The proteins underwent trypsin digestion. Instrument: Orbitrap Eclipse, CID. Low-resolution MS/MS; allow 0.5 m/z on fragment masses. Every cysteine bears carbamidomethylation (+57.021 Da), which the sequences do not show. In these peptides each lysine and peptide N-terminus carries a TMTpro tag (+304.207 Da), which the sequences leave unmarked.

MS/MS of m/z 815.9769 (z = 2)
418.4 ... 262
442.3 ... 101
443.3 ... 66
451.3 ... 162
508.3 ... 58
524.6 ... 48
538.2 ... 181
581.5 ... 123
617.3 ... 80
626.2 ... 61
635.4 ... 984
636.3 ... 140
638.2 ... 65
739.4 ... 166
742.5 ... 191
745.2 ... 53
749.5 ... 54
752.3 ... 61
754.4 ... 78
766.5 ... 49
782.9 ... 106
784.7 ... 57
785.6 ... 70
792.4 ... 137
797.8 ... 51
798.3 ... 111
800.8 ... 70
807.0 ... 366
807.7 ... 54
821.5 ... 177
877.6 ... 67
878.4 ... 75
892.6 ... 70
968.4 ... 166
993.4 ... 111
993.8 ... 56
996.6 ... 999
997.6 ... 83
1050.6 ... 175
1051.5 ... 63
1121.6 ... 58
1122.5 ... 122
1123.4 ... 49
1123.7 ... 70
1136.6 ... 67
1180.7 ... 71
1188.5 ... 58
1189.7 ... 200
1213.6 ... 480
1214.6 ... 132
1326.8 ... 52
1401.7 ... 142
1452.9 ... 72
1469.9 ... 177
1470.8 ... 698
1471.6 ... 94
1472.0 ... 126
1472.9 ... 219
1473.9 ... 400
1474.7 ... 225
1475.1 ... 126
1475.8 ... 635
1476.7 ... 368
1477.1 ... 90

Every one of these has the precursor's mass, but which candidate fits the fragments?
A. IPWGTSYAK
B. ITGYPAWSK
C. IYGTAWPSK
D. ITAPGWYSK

(C)
b and y ions that find a matching peak: 4 for A, 7 for B, 14 for C and 5 for D.

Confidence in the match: very high, 99%
Fragment assignments:
418.4,b1
451.3,y1
538.2,y2
581.5,b2
635.4,y3
636.3,y3+i
739.4,b4
792.4,b5-18
807.0,prec-18(2+)
821.5,y4
892.6,y5
993.4,y6
996.6,b6
997.6,b6+i
1050.6,y7
1051.5,y7+i
1180.7,b8
1213.6,y8
1214.6,y8+i